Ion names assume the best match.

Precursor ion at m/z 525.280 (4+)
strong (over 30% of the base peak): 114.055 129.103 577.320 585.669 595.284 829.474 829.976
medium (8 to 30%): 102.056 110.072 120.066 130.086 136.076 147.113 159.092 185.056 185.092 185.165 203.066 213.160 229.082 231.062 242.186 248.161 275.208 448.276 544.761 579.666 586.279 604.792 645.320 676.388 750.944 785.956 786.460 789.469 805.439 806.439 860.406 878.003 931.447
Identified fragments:
imm. E: 102.056
b1: 114.055
y1-H2O: 129.103
y1-NH3: 130.086
y1: 147.113
imm. W: 159.092
b2: 229.082
y2: 275.208
y15+++: 585.669
y13++: 785.956
y13++ isotope: 786.460
y14++: 829.474
y14++ isotope: 829.976
y15++: 878.003
Candidate: (ac)-ADDPSAADRNVEIWKIKK (confidence 0.90)
Calculated monoisotopic mass: 2097.0855 Da
Explained intensity: 52%
Bond coverage: 7 of 17
Protein: Eukaryotic peptide chain release factor subunit 1 (ETF1, P62495)
Species: Homo sapiens
Observed mass: 2097.091 Da

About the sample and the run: organism=Homo sapiens. Sample details: strain: K562; material: cytoplasmic fraction; extract: total protein; method: nanoLC-MS/MS Q Exactive Plus, data-dependent. Proteins were digested with trypsin. Precursors were fragmented using HCD.